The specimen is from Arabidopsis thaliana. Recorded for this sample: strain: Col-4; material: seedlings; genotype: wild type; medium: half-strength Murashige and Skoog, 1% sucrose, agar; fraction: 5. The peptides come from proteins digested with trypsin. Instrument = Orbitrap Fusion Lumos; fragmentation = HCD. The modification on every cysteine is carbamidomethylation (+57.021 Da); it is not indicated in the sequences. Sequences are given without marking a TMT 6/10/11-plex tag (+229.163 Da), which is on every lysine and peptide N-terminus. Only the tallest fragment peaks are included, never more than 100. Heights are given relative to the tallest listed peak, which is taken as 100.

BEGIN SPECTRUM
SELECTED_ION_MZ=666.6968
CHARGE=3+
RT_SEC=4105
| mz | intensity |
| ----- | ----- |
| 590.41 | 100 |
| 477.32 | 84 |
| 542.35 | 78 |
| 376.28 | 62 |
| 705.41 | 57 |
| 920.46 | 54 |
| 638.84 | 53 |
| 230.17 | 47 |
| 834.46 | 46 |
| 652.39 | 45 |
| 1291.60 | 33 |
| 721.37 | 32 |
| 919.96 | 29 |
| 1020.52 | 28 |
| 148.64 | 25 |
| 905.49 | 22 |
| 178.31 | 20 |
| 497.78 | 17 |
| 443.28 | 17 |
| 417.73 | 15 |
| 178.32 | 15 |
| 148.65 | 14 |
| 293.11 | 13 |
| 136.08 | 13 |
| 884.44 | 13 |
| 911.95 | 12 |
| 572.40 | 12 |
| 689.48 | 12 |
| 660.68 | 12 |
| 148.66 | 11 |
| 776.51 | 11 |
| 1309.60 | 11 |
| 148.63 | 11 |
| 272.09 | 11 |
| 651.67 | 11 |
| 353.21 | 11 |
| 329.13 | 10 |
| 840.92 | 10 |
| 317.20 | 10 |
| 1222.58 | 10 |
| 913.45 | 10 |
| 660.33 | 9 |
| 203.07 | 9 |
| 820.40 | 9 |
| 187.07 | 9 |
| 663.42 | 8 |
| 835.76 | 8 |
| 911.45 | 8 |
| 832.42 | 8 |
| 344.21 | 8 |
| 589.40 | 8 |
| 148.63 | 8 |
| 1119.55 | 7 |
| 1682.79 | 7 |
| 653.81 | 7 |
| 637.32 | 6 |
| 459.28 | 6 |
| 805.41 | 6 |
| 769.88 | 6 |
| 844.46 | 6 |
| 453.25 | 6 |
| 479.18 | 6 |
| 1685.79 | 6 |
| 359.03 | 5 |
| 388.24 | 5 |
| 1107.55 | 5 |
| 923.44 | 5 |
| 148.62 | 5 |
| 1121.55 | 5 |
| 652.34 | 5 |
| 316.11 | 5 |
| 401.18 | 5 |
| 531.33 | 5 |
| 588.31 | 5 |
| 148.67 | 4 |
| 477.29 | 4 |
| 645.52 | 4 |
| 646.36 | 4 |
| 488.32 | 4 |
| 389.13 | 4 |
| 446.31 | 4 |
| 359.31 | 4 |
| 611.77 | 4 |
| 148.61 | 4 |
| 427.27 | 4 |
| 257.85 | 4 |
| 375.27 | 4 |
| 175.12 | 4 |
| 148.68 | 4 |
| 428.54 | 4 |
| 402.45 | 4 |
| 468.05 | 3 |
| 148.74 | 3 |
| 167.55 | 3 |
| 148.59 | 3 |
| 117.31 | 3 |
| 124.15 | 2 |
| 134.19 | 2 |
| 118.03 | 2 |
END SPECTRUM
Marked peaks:
y1	376.28
y2	477.32
y3	590.41
y4	689.48
y5	776.51
b1	344.21
b2	443.28
b3	542.35
b4	705.41
b5	834.46
b6	905.49
b7	1020.52
b8	1107.55
b9	1222.58
b10	1309.60
y3-18	572.40
b10-18	1291.60
internal AD	187.07
internal DS	203.07
internal YE	293.11
internal EAD	316.11
internal ADSD	389.13
internal YEAD	479.18
Y immonium	136.08
whole tag	230.17
Sequence: NVVYEADSDSVLTK
Estimated confidence: 0.99
Modified residues: only the fixed ones
Elemental formula: C82[13C]8H146N18[15N]2O30
Calculated monoisotopic mass: 1997.0723 Da
Precursor mass error: -1.9 ppm
Explained intensity: 50%
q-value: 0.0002
Protein's organism: Arabidopsis thaliana
Observed mass: 1997.069 Da
Order not fixed by the main ion series: none